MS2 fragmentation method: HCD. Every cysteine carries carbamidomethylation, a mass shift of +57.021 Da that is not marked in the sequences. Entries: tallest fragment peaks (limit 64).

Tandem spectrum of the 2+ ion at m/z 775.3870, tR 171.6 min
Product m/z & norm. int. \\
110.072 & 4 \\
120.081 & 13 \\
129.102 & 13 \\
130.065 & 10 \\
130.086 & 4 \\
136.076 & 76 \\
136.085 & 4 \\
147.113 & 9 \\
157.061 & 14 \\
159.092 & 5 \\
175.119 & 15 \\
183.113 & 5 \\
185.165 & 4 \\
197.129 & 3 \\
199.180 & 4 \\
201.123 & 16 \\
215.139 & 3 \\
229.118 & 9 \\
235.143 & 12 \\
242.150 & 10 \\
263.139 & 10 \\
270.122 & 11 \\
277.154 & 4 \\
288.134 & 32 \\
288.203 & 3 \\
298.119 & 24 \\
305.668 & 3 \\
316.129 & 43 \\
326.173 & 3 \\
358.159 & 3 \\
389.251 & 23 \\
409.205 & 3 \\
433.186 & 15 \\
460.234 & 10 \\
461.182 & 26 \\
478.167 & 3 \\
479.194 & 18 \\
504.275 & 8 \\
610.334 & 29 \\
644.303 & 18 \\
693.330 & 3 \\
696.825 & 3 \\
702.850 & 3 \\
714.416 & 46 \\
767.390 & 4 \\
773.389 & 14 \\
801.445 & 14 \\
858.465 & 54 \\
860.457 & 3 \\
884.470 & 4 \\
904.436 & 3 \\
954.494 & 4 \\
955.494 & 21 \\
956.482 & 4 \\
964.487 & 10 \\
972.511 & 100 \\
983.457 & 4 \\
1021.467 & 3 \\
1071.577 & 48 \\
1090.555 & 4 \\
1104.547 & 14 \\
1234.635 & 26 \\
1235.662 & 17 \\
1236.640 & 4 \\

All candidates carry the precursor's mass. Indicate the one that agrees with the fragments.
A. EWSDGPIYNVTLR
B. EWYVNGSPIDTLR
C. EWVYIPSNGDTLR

EWYVNGSPIDTLR, choice B.

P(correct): 0.99
Fragment annotation: 136.076 = imm(Y) | 159.092 = imm(W) | 175.119 = y1 | 197.129 = int. TL-H2O | 201.123 = int. ID-CO | 215.139 = int. TL | 229.118 = int. ID | 235.143 = int. YV-CO | 263.139 = int. YV | 288.134 = a2 | 288.203 = y2 | 298.119 = b2-H2O | 316.129 = b2 | 326.173 = int. PID | 389.251 = y3 | 461.182 = b3-H2O | 479.194 = b3 | 504.275 = y4 | 714.416 = y6 | 801.445 = y7 | 858.465 = y8 | 954.494 = y9-H2O | 972.511 = y9 | 1071.577 = y10 | 1234.635 = y11